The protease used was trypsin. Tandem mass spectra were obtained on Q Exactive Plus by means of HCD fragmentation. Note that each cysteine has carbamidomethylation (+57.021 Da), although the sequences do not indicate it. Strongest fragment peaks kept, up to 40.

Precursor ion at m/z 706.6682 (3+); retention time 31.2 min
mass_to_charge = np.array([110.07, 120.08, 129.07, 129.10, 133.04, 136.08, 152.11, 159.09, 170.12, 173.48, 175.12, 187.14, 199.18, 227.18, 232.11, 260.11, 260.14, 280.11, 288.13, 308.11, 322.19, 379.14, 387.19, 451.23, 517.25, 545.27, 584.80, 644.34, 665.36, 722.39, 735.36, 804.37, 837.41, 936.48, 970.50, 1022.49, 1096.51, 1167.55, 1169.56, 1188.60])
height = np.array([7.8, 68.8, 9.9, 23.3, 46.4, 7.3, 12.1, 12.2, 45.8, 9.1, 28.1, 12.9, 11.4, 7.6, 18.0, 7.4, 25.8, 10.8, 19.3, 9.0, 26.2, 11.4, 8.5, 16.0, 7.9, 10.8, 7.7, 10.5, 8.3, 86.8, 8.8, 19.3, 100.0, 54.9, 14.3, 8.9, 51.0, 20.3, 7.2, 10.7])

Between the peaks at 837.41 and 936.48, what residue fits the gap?
That is a gap of 99.07, so it matches valine (V) (residue mass 99.07).

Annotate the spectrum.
[(175.12, "y1"), (322.19, "y2"), (451.23, "y3"), (665.36, "y4"), (722.39, "y5"), (837.41, "y6"), (936.48, "y7"), (1096.51, "y8"), (1167.55, "y9"), (288.13, "b2"), (545.27, "b4"), (644.34, "b5"), (804.37, "b6"), (1022.49, "b8"), (260.14, "a2"), (232.11, "internal VC-CO"), (260.11, "internal VC"), (280.11, "internal CF-CO"), (308.11, "internal CF"), (379.14, "internal CFA"), (387.19, "internal DGK[hydroxyisobutyryl]"), (517.25, "internal KEVC"), (120.08, "Imm-F"), (133.04, "Imm-C(cam)"), (159.09, "Imm-W")]

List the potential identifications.
TWKEVCFACVDGK[hydroxyisobutyryl]EFR (confidence 0.90)

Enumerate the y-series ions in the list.
y1, y2, y3, y4, y5, y6, y7, y8 and y9.